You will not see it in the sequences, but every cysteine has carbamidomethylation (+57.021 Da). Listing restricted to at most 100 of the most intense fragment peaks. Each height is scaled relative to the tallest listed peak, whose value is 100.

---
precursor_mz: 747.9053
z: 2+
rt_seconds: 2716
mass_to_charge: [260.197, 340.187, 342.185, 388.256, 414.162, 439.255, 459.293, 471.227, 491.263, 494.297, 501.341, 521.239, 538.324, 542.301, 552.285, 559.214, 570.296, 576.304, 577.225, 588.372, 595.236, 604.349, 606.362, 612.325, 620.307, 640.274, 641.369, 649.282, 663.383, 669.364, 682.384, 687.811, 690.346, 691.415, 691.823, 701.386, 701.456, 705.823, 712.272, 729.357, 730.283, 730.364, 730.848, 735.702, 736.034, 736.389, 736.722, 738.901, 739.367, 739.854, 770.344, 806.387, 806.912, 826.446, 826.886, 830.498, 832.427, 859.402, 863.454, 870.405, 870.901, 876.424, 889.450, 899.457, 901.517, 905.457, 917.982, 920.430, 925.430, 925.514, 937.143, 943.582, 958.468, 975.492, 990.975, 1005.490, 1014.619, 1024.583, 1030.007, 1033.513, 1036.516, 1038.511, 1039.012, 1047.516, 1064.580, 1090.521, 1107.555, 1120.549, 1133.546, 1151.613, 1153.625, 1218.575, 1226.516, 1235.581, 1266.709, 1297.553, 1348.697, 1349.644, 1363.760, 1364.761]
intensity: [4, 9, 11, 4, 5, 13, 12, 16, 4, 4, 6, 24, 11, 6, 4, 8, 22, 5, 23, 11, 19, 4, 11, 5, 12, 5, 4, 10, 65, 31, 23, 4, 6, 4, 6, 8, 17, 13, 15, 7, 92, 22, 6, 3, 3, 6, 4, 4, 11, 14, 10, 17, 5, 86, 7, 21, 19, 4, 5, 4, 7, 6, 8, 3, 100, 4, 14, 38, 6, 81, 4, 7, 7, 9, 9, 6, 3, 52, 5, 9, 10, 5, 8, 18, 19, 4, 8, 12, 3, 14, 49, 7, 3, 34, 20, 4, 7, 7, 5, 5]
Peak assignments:
260.197: y2 +LK
388.256: y3 +Q
459.293: y4 +A
606.362: y5 +F
663.383: y6 +G
826.446: y7 +Y
925.514: y8 +V
1024.583: y9 +V
1153.625: y10 +E
1266.709: y11 +I
1363.760: y12 +P
682.384: y12(2+)
342.185: b3 +MPI
471.227: b4 +E
570.296: b5 +V
669.364: b6 +V
832.427: b7 +Y
889.450: b8 +G
1036.516: b9 +F
1107.555: b10 +A
1348.697: b12 +QL
552.285: b5-H2O
1218.575: b11-NH3
542.301: a5
641.369: a6
738.901: precursor-H2O(2+)
340.187: internal PIE
439.255: internal PIEV
538.324: internal PIEVV
701.386: internal PIEVVY
1364.761: y12 13C
Putative peptide: MPIEVVYGFAQLK (confident, 99%)
Modified residues: none | Molecular formula: C71H111N15O18S | Theoretical neutral mass: 1493.7952 Da | Bond coverage: 12 of 12 | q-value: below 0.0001 | Protein: Fumarate hydratase class II (fumC, P64172) | Residues: 39-51 | Organism: Staphylococcus aureus | Measured neutral mass: 1493.796 Da

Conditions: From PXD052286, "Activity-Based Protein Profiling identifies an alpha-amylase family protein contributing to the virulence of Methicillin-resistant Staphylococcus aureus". Taxonomy: Staphylococcus aureus. Conditions of this sample: strain: USA300 JE2; material: cells; medium: tryptic soy agar with 100 mM MgCl2; time: 24 h growth; extract: streptavidin enrichment of probe-labelled proteins. The peptides result from digestion with trypsin. Run on LTQ Orbitrap, fragmented with CID.